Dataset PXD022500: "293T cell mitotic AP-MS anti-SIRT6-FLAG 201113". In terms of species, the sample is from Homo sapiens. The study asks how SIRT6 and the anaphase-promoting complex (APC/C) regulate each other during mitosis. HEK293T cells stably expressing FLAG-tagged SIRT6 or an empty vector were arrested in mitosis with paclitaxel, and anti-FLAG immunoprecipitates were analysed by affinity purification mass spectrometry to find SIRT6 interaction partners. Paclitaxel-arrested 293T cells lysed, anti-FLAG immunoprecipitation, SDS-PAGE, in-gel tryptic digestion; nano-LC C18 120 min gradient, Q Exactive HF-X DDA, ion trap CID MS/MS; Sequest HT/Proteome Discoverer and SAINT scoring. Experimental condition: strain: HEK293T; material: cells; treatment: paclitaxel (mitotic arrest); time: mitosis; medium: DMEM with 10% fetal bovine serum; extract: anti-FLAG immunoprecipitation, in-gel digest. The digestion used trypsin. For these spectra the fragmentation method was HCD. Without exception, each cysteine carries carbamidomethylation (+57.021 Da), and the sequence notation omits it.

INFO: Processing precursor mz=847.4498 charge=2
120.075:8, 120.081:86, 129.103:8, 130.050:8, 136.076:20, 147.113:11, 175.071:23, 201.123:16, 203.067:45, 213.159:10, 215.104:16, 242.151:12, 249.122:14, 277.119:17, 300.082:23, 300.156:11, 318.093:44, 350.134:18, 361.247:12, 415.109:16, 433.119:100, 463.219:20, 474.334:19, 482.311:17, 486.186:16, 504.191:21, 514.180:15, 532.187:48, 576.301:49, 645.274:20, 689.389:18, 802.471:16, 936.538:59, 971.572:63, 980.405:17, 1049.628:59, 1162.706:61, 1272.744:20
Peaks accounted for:
* 147.113 = y1 +K
* 361.247 = y3 +LT
* 474.334 = y4 +L
* 936.538 = y8
* 1049.628 = y9 +I
* 1162.706 = y10 +L
* 203.067 = b2 +DS
* 318.093 = b3 +D
* 433.119 = b4 +D
* 532.187 = b5 +V
* 645.274 = b6 +L
* 129.103 = y1-H2O
* 300.082 = b3-H2O
* 415.109 = b4-H2O
* 514.180 = b5-H2O
* 175.071 = a2
* 504.191 = a5
* 213.159 = int VL
* 215.104 = int DV
* 300.156 = int IDA
* 350.134 = int DAY
* 463.219 = int IDAY
* 136.076 = Y immonium
Best hit: DSDDVLIDAYLLLTK (very strong, 99%)
PTMs: none; Formula: C76H124N16O27; Share of listed intensity explained: 64%; Backbone bonds with an ion: 9 of 14; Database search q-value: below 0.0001; Protein: Mitogen-activated protein kinase kinase kinase 4 (MAP3K4, Q9Y6R4); Position in protein: 891-905; Taxon: Homo sapiens; Precursor neutral mass: 1692.885 Da